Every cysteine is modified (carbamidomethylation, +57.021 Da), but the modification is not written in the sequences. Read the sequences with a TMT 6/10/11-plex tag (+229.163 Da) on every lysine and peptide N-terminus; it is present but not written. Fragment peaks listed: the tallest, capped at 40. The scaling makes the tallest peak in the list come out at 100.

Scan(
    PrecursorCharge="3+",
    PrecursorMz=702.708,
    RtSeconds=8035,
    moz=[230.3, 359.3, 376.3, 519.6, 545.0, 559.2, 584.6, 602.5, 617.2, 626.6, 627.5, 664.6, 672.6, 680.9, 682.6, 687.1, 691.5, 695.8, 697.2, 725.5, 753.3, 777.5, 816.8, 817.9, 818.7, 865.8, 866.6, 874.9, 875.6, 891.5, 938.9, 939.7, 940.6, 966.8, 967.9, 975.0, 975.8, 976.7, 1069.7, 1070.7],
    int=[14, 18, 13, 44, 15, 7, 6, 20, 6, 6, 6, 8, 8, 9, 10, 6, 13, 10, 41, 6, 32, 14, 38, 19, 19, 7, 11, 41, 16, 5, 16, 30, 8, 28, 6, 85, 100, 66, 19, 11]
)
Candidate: EISFAYEVLSNPEK, carrying a sodium ion in place of a proton (+21.982 Da) at an undetermined site
Posterior probability: 90%
Protein match: DnaJ homolog subfamily A member 2 (Dnaja2, Q9QYJ0) | Location: 49-62
Fragment annotation: 359.3 (b1), 376.3 (y1), 519.6 (y7^2), 777.5 (b5), 874.9 (y13^2), 1069.7 (b7), 1070.7 (b7 iso1)

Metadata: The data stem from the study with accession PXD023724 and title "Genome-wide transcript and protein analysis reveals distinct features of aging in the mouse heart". Organism: Mus musculus. The sample: strain: Diversity Outbred; material: heart; mixed in run: 10 mice of ages 6, 12 and 18 months, both sexes. Enzymatic digestion was performed using trypsin. Acquisition: CID on Orbitrap Fusion. MS2 resolution: low (0.5 m/z tolerance).